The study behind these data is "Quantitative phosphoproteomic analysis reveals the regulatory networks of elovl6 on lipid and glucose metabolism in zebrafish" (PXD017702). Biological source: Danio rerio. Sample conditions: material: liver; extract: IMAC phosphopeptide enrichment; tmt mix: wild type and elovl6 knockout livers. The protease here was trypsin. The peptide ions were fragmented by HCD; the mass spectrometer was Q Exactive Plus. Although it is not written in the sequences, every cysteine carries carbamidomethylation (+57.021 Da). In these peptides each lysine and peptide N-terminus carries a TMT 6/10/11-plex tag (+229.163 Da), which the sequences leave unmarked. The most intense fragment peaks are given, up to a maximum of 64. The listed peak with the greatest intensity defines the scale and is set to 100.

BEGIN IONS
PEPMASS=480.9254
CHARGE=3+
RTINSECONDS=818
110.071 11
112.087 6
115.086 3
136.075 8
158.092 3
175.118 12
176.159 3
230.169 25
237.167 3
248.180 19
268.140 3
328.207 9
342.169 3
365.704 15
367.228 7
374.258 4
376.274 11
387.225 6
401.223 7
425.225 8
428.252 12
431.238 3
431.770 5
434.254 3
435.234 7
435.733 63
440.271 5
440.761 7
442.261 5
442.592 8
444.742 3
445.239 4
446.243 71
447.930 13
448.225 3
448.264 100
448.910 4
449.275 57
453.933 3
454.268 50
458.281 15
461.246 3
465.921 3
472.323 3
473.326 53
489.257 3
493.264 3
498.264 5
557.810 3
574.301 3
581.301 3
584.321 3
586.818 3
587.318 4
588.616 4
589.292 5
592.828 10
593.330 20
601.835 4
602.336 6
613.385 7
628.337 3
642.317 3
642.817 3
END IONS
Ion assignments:
376.27,y1
473.33,y2
237.17,y2^2
498.26,y6^2
446.24,b2
574.30,b3
365.70,b4^2
401.22,b5^2
613.39,y4-98
425.23,y5-18^2
449.28,y6-98^2
489.26,y6-18^2
435.73,b6-98^2
448.26,prec-98^3
112.09,Imm-R-17
230.17,whole tag
Potential peptides:
* TDQRAS(ph)PK [0.99]
Modified residues: phosphorylation on S6; Molecular formula: C52[13C]8H104N15[15N]2O21P; Precursor error: +0.3 ppm; Bonds covered: 6 of 7; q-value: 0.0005; Species: Danio rerio; Residues whose order the peaks leave open: T1-D2